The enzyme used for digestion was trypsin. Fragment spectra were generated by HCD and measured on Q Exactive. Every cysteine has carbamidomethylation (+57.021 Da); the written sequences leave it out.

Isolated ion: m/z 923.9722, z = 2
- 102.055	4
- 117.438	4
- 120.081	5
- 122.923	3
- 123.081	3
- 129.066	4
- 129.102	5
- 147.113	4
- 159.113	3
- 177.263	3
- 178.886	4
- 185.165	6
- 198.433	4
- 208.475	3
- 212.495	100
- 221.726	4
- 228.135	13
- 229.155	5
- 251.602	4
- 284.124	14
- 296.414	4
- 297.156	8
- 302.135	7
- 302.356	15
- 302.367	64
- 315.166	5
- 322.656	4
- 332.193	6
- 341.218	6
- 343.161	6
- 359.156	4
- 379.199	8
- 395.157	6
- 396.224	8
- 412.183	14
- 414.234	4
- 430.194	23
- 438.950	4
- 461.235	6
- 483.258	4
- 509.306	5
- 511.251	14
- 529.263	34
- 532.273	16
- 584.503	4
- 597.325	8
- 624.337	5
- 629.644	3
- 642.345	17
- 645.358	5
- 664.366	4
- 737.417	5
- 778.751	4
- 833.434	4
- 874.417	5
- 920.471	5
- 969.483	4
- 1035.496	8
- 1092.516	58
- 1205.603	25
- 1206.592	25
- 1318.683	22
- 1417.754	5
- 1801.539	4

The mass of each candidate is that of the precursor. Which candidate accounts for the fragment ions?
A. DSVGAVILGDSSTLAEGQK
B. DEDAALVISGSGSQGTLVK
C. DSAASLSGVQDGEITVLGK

Final answer: A, DSVGAVILGDSSTLAEGQK. In terms of matched b and y ions, the counts are 17 for A, 1 for B and 1 for C.

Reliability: 0.99
Fragment ions: 147.113 -> y1; 332.193 -> y3; 461.235 -> y4; 532.273 -> y5; 645.358 -> y6; 833.434 -> y8; 920.471 -> y9; 1035.496 -> y10; 1092.516 -> y11; 1205.603 -> y12; 1318.683 -> y13; 1417.754 -> y14; 302.135 -> b3; 359.156 -> b4; 430.194 -> b5; 529.263 -> b6; 642.345 -> b7; 129.102 -> y1-H2O; 315.166 -> y3-NH3; 284.124 -> b3-H2O; 412.183 -> b5-H2O; 511.251 -> b6-H2O; 624.337 -> b7-H2O; 737.417 -> b8-H2O; 129.066 -> internal-GA; 228.135 -> internal-VGA; 341.218 -> internal-GAVI; 102.055 -> imm. E